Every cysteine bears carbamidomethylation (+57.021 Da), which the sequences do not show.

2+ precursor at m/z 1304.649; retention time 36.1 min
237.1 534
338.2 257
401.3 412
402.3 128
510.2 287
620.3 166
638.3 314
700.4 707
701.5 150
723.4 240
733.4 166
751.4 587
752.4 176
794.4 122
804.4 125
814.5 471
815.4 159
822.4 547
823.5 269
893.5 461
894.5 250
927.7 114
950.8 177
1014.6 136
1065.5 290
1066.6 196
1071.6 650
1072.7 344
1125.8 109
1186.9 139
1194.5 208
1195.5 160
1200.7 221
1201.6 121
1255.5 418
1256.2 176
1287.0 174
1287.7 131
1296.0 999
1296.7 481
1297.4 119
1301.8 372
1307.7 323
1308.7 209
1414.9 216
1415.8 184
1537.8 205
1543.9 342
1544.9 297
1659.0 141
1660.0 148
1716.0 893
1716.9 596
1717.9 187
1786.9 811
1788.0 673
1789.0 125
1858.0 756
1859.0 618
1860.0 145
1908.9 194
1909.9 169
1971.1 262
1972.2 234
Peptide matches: {"VHTGDQLAAGDEITEGSINPSDILR": "very strong, 99%"}
Chemical formula: C109H178N32O42; Bond coverage: 19 of 24; Neutral mass: 2607.283 Da
Assigned peaks:
mz,ion
237.1,b2+
338.2,b3+
401.3,y3+
402.3,y3+ isotope
510.2,b5+
620.3,b6-H2O+
638.3,b6+
700.4,y6+
701.5,y6+ isotope
723.4,a7+
733.4,b7-H2O+
751.4,b7+
752.4,b7+ isotope
794.4,a8+
804.4,b8-H2O+
814.5,y7+
815.4,y7+ isotope
822.4,b8+
823.5,b8+ isotope
893.5,b9+
894.5,b9+ isotope
927.7,y8+
1014.6,y9+
1065.5,b11+
1066.6,b11+ isotope
1071.6,y10+
1072.7,y10+ isotope
1186.9,y23++
1194.5,b12+
1195.5,b12+ isotope
1200.7,y11+
1201.6,y11+ isotope
1255.5,y24++
1296.0,precursor-H2O++
1301.8,y12+
1307.7,b13+
1308.7,b13+ isotope
1414.9,y13+
1415.8,y13+ isotope
1537.8,b15+
1543.9,y14+
1544.9,y14+ isotope
1659.0,y15+
1660.0,y15+ isotope
1716.0,y16+
1716.9,y16+ isotope
1786.9,y17+
1788.0,y17+ isotope
1858.0,y18+
1859.0,y18+ isotope
1908.9,b19+
1909.9,b19+ isotope
1971.1,y19+
1972.2,y19+ isotope

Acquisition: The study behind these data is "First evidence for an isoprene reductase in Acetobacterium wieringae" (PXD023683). Sample details: organism: enrichment culture (Acetobacterium wieringae and Comamonas sp.); material: cells; medium: H2/bicarbonate minimal medium; treatment: isoprene; time: 10 days. The digest was prepared with trypsin. Fragmentation: HCD; instrument: Orbitrap Fusion Lumos. MS2 resolution: low (0.5 m/z tolerance).